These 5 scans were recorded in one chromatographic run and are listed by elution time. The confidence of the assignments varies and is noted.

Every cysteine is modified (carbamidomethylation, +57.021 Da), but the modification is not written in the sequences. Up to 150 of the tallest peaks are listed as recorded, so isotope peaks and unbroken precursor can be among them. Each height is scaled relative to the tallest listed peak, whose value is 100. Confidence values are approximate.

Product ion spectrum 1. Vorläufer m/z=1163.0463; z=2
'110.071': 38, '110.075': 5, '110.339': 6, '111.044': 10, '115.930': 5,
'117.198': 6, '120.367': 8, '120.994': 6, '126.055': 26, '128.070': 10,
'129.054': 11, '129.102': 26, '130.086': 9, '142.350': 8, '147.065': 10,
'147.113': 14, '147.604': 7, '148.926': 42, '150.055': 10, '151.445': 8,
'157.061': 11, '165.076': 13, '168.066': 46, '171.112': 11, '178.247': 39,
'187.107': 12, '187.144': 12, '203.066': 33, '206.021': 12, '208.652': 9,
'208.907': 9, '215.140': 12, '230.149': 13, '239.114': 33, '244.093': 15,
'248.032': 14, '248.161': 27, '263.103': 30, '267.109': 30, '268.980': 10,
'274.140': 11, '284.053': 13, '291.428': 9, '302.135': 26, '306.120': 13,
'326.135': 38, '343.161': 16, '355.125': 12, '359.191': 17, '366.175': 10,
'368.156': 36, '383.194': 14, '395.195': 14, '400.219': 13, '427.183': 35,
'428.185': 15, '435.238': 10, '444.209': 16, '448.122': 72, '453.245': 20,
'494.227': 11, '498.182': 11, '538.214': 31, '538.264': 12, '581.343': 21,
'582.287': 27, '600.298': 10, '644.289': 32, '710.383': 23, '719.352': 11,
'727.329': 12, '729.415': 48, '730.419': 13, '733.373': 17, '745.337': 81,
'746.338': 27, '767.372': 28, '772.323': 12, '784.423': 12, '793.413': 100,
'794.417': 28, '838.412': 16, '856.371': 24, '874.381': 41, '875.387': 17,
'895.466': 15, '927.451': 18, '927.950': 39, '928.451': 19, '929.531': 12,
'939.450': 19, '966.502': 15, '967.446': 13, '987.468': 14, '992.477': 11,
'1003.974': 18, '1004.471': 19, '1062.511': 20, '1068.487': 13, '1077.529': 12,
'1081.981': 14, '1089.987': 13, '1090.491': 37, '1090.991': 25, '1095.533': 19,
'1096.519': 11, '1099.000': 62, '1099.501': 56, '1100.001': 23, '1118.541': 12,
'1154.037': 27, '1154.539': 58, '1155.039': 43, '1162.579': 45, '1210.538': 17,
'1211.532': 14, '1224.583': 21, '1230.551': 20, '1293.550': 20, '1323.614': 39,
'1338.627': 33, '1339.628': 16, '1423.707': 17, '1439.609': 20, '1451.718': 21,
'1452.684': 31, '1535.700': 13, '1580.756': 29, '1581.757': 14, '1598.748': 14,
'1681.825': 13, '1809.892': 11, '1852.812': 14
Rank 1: no confident match
Measured neutral mass: 2324.078 Da

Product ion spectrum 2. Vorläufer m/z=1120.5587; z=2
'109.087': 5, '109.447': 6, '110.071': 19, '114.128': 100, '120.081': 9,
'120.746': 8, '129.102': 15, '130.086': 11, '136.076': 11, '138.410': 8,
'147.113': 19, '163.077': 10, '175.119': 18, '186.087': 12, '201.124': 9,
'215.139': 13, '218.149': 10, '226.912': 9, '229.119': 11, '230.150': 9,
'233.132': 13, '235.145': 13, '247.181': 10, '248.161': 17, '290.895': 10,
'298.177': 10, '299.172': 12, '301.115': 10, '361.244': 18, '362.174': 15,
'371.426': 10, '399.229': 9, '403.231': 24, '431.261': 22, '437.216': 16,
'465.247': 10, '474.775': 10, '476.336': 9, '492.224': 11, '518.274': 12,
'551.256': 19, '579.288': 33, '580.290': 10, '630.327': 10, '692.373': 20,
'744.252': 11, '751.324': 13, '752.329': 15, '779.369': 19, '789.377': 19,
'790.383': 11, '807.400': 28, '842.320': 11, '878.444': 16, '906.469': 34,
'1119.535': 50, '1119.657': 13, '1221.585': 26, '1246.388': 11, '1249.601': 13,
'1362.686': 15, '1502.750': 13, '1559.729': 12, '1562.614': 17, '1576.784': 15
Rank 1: no confident match
Measured neutral mass: 2239.103 Da

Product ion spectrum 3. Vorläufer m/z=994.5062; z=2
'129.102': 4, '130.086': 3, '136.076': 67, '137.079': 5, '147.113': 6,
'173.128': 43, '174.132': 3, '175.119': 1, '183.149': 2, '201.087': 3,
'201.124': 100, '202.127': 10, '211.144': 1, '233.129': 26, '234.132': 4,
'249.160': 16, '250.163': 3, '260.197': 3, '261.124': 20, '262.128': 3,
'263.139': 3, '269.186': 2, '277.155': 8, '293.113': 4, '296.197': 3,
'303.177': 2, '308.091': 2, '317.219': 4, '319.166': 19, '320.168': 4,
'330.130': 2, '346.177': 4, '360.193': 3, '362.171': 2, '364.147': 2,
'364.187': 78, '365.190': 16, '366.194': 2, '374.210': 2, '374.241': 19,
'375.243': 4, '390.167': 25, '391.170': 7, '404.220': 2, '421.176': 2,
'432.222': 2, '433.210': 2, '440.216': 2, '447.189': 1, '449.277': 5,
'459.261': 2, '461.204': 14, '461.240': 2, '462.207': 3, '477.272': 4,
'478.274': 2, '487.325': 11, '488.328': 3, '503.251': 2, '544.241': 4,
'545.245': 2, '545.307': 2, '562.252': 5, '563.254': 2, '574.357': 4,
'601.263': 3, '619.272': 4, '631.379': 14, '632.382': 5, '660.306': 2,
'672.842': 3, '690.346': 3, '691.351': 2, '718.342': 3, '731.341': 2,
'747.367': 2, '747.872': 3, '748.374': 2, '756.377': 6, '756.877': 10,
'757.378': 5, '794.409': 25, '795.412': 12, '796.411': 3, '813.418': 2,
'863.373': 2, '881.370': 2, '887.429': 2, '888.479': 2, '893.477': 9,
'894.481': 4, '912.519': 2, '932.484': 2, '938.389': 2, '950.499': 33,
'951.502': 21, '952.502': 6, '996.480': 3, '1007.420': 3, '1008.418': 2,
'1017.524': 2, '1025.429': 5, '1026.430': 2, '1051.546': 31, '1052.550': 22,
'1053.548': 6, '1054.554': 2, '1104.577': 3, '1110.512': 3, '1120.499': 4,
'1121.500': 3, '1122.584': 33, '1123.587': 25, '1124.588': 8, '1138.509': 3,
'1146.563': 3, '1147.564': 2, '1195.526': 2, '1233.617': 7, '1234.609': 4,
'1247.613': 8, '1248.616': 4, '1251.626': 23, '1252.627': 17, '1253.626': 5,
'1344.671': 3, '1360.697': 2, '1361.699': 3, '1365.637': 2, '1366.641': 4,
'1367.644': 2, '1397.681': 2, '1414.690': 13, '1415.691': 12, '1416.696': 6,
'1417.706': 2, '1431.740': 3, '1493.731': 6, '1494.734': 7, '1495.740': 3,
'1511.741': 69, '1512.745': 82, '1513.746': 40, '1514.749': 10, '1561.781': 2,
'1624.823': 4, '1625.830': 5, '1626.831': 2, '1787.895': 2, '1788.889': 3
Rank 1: unassigned
Measured neutral mass: 1986.998 Da

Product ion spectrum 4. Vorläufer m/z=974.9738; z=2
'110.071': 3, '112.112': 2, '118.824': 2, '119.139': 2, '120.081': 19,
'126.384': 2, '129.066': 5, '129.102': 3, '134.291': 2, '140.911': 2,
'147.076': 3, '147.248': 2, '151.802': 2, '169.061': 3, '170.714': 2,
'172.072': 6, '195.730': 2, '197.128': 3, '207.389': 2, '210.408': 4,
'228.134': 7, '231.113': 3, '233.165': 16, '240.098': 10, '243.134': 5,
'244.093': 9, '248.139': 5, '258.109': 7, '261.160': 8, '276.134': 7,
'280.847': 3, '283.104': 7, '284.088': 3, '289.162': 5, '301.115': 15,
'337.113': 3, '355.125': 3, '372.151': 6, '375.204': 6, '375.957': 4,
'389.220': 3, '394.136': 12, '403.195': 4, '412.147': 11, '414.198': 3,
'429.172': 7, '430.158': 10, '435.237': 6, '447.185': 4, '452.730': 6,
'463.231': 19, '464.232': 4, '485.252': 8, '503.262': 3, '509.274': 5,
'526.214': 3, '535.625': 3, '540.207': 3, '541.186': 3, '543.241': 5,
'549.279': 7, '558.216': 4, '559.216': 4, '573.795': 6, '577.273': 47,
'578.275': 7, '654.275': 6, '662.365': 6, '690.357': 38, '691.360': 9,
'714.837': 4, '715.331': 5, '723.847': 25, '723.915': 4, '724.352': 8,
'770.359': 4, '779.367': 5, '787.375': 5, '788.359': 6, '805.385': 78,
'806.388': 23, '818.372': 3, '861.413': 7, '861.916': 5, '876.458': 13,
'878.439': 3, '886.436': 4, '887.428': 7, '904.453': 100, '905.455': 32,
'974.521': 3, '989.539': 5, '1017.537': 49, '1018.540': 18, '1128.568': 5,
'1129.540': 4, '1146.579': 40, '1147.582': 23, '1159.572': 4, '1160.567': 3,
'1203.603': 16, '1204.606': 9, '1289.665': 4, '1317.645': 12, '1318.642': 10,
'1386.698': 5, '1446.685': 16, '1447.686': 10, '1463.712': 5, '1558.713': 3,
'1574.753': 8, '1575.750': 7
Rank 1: unknown
Measured neutral mass: 1947.933 Da

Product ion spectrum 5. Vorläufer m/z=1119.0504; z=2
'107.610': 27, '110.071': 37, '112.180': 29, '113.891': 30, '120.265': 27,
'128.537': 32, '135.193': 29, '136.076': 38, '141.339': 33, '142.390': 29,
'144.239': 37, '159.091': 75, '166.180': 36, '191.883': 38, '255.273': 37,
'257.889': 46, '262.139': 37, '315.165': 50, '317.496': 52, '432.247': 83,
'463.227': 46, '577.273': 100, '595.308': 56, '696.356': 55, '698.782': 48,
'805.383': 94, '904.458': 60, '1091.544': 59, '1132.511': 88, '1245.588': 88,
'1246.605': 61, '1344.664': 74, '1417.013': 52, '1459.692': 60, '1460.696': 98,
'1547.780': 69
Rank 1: none found
Measured neutral mass: 2236.086 Da
A peptide near this m/z would explain some peaks: LNSYWLDVLSDYATYGIDK, 2+, precursor 1118.54. Ions: y2 262.139, b3 315.165, y4 432.247, y5 595.308, y6 696.356, y10 1132.511, y12 1344.664, y13 1459.692

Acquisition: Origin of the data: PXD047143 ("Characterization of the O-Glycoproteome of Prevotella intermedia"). The sample comes from Prevotella intermedia ATCC 25611 = DSM 20706. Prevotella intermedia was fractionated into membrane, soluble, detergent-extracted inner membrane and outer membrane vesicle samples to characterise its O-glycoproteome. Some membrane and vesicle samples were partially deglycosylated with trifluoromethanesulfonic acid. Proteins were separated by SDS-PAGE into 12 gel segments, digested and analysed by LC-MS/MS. Conditions of this sample: strain: ATCC 25611. Digestion: trypsin. The data come from Orbitrap Fusion Lumos.